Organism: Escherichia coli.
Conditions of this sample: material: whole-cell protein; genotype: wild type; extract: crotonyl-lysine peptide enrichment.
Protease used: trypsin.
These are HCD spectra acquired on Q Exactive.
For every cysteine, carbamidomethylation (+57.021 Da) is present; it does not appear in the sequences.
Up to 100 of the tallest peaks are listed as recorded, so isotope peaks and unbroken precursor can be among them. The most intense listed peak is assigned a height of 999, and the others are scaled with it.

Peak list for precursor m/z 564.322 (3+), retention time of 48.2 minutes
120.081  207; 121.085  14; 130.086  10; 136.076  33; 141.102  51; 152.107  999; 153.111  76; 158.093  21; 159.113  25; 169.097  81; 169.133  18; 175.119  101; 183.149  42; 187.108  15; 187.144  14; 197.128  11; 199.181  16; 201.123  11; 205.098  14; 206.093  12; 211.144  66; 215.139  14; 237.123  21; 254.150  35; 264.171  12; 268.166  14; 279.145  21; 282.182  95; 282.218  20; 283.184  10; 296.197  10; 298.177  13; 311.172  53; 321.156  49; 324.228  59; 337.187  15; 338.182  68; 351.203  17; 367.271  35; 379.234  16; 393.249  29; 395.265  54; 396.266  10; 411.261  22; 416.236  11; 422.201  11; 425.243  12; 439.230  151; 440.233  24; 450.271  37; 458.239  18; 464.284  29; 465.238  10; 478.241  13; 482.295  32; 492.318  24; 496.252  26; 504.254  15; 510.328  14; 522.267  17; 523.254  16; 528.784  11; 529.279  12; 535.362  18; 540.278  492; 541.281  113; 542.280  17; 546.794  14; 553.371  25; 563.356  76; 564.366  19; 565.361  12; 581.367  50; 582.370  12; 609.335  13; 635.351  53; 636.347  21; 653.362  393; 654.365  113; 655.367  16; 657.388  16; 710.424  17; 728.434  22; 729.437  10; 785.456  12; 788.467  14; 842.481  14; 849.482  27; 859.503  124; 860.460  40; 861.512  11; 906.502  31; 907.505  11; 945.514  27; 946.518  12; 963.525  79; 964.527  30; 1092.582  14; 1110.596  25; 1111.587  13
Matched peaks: F immonium = 120.08, F immonium iso1 = 121.09, Y immonium = 136.08, a2 = 141.10, y1-NH3 = 158.09, internal SV-CO = 159.11, b2 = 169.10, y1 = 175.12, internal PL-CO = 183.15, internal SV = 187.11, internal LT-CO = 187.14, internal LT-H2O = 197.13, internal LS = 201.12, internal FG = 205.10, internal PL = 211.14, internal LT = 215.14, internal GK[+68.0262] = 254.15, b3-H2O = 264.17, b3 = 282.18, b3 iso1 = 283.18, internal GGK[+68.0262] = 311.17, y2-NH3 = 321.16, internal PLL = 324.23, y2 = 338.18, a4 = 367.27, internal K[+68.0262]LT-H2O = 393.25, b4 = 395.27, b4 iso1 = 396.27, internal K[+68.0262]LT = 411.26, y6-H2O++ = 416.24, y3-NH3 = 422.20, y6++ = 425.24, y3 = 439.23, y3 iso1 = 440.23, internal FGGK[+68.0262] = 458.24, b5-H2O = 464.28, b5 = 482.30, internal PLLSV = 510.33, y4-H2O = 522.27, y4-NH3 = 523.25, y4 = 540.28, y4 iso1 = 541.28, y4 iso2 = 542.28, y9-H2O++ = 546.79, a6 = 553.37, b6 = 581.37, b6 iso1 = 582.37, y5-H2O = 635.35, y5 = 653.36, y5 iso1 = 654.37, y5 iso2 = 655.37, b7-H2O = 710.42, b7 = 728.43, b7 iso1 = 729.44, b8 = 785.46, b9 = 842.48, y6 = 849.48, y7 = 906.50, y7 iso1 = 907.51, y8-H2O = 945.51, y8-H2O iso1 = 946.52, y8 = 963.53, y8 iso1 = 964.53, y9-H2O = 1092.58, y9 = 1110.60
Peptide: APLLSVFGGK[+68.0262]LTTYR - almost certain, 99%
Chemical formula: C80H127N19O21
Monoisotopic mass: 1689.9454 Da
Matched intensity: 64%
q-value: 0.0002
Protein match: Aerobic glycerol-3-phosphate dehydrogenase (glpD, P13035)
Position in protein: 345-359
Protein's organism: Escherichia coli
Precursor neutral mass: 1689.944 Da